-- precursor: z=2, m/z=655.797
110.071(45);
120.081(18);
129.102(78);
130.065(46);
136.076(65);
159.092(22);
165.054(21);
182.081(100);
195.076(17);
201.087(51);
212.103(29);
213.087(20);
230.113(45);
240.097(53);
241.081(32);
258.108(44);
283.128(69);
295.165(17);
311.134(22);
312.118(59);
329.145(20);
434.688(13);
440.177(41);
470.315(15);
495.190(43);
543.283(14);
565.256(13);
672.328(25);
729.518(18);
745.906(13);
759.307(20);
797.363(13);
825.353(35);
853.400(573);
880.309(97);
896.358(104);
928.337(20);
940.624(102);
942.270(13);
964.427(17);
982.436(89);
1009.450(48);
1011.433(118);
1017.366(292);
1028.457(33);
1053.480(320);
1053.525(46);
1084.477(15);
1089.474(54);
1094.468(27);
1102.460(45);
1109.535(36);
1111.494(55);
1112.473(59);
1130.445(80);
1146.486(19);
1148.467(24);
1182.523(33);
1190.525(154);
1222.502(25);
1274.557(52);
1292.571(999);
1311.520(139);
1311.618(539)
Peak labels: y(1) (182.081) | y(2) (283.128) | y(6) (853.400) | y(7) (982.436) | y(8) (1053.480) | y(9) (1182.523) | b(2) (258.108) | b(3) (329.145) | b(8) (1028.457) | b(9)++ (565.256) | y(7)-H2O (964.427) | b(2)-H2O (240.097) | b(2)-NH3 (241.081) | b(3)-H2O (311.134) | b(3)-NH3 (312.118) | b(4)-H2O (440.177) | b(7)-NH3 (825.353) | b(8)-NH3 (1011.433) | b(9)-H2O (1111.494) | b(9)-NH3 (1112.473) | a(2) (230.113) | internal-PRMWT (672.328) | imm(Y) (136.076) | imm(W) (159.092)
Best candidate: QEAEPRMWTY
Confidence in the match: very strong, 99%
Formula: C58H83N15O18S; Calculated mass: 1309.5761 Da; Explained intensity: 36%; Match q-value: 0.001; From protein: Zinc finger protein 609 (ZNF609, O15014); Taxon: Homo sapiens

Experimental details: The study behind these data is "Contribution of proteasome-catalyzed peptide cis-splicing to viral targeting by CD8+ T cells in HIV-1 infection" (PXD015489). The sample originates from Homo sapiens. Recorded for this sample: strain: C8166; material: T cell line cells; treatment: uninfected; extract: HLA class I-bound peptides (W6/32 immunoprecipitation). Protease treatment was omitted before the peptides were measured. Acquired on Orbitrap Fusion Lumos.